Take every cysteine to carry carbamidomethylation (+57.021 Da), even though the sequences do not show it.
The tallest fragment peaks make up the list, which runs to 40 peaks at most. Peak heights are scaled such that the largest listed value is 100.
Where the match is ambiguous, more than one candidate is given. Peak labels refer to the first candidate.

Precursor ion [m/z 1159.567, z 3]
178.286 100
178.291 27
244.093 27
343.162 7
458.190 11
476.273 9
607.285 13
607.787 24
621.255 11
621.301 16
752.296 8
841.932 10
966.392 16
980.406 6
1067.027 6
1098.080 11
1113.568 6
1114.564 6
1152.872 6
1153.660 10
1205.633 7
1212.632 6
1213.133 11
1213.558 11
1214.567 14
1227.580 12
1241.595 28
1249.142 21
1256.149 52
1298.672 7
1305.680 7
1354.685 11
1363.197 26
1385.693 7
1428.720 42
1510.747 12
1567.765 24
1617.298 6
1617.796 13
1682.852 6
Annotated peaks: none made
Rank 1: not identified

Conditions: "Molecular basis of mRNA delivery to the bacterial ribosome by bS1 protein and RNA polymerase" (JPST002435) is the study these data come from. Derived from Escherichia coli. Sample details: fraction: peptide SEC fraction 6. enzyme=trypsin. The mass spectrometer used was Orbitrap Fusion Lumos, with HCD as the fragmentation method.